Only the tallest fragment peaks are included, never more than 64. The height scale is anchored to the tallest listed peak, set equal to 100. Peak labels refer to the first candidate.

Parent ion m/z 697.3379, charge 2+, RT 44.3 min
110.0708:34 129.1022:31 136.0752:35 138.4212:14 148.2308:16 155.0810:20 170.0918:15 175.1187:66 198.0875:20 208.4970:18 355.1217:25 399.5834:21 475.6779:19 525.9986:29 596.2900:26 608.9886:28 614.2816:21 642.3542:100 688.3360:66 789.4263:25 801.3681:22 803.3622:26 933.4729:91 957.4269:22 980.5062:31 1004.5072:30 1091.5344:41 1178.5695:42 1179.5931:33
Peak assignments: y1 175.1187, b2-H2O 198.0875, y6 642.3542, p-H2O++ 688.3360, y7 789.4263, y9 933.4729, y10 1004.5072, y11 1091.5344, y12 1178.5695
Rank 1: QSSSAGSFPSSPVR
Confidence in the match: 99%
Chemical formula: C58H92N18O22
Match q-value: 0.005
Stretches of unproven order: Q1-S2, G6-S7, P9-V13

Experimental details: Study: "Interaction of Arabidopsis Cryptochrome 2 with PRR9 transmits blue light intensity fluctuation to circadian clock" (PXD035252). Organism of origin: Arabidopsis thaliana. Sample conditions: genotype: PRR9:PRR9-GFP transgenic; material: seedlings; treatment: blue light 40 µmol m-2 s-1; time: 5 h blue light from ZT0 (ZT5); medium: MS medium with 3% sucrose; extract: GFP-Trap immunoprecipitation of PRR9-GFP, on-bead trypsin digest. The sample was digested using trypsin. Instrument used: Orbitrap Fusion Lumos. Fragmentation used: HCD.